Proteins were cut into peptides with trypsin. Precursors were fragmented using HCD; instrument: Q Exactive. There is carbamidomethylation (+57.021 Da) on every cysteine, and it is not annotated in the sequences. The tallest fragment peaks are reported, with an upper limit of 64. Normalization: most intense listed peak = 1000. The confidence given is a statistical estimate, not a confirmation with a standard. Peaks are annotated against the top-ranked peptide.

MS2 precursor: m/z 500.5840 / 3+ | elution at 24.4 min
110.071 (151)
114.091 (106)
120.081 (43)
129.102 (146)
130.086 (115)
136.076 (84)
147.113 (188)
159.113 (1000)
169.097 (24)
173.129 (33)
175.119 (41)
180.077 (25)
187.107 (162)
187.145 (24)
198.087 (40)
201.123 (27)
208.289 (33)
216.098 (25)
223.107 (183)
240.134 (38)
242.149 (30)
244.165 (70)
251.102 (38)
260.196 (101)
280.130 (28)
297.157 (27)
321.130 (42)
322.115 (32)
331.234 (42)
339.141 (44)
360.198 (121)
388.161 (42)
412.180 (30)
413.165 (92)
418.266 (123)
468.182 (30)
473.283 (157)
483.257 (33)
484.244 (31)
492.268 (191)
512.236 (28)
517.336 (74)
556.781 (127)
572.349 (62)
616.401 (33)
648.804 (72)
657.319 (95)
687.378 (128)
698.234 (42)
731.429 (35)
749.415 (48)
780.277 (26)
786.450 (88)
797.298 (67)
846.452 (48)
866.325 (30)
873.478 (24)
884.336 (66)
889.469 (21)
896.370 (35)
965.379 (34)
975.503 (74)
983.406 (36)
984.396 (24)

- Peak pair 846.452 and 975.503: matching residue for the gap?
  The match is glutamate (E): gap 129.051, residue mass 129.043.

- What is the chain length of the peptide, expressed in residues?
  A total of 14 residues.

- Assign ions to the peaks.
  110.071 [imm. H] | 129.102 [y1-H2O] | 130.086 [y1-NH3] | 147.113 [y1] | 159.113 [a2] | 169.097 [b2-H2O] | 187.107 [b2] | 201.123 [y4-NH3(2+)] | 260.196 [y2] | 321.130 [internal SNH-H2O] | 331.234 [y3] | 339.141 [internal SNH] | 418.266 [y4] | 468.182 [internal SNHE] | 517.336 [y5] | 556.781 [y10(2+)] | 616.401 [y6] | 648.804 [y12-NH3(2+)] | 657.319 [y12(2+)] | 731.429 [y7] | 846.452 [y8] | 866.325 [b8-H2O] | 884.336 [b8] | 975.503 [y9] | 983.406 [b9]

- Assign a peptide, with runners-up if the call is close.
  SVSNHEDDVVSALK
Conf.: 99%
Alternatives: -

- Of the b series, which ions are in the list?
  b2, b8 and b9.

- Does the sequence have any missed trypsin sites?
  None present.

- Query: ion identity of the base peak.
  The peak at m/z 159.113 belongs to a2, i.e. the first 2 residues (SV), charge 1+, minus CO.

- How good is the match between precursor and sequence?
  The calculated m/z is 500.5827, so the error is +2.5 ppm.